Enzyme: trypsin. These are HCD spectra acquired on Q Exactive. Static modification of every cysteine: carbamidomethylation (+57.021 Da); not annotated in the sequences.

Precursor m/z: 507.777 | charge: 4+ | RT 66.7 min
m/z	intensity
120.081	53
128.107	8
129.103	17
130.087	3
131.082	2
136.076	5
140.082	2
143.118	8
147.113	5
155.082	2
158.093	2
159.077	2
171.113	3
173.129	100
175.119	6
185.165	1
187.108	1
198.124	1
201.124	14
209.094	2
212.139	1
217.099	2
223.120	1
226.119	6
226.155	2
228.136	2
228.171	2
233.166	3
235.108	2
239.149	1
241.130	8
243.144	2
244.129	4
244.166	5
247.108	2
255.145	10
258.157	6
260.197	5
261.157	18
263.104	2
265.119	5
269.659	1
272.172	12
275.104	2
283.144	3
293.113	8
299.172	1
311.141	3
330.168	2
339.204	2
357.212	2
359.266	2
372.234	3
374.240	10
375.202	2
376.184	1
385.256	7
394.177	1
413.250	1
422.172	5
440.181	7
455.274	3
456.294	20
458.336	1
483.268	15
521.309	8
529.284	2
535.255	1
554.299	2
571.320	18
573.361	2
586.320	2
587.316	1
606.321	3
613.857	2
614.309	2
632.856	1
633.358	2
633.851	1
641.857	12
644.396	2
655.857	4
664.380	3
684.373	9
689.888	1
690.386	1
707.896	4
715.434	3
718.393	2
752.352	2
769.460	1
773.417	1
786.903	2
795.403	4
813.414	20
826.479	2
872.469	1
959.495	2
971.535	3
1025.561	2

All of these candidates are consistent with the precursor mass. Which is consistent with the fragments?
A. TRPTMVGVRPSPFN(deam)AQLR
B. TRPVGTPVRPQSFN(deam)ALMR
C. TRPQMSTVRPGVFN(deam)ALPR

C, i.e. TRPQMSTVRPGVFN(deam)ALPR. Matches among the b and y ions: 3 for A, 2 for B and 18 for C.

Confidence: 99%
Fragment matches: 120.081 [imm F] | 158.093 [y1-NH3] | 175.119 [y1] | 241.130 [b2-NH3] | 255.145 [y2-NH3] | 258.157 [b2] | 272.172 [y2] | 385.256 [y3] | 455.274 [a4] | 456.294 [y4] | 483.268 [b4] | 529.284 [b9 2+] | 554.299 [y5-NH3] | 571.320 [y5] | 606.321 [b11 2+] | 613.857 [y11 2+] | 614.309 [b5] | 655.857 [b12 2+] | 664.380 [y12 2+] | 707.896 [y13 2+] | 718.393 [y6] | 773.417 [y14 2+] | 786.903 [b14 2+] | 813.414 [b15-H2O 2+] | 971.535 [y9]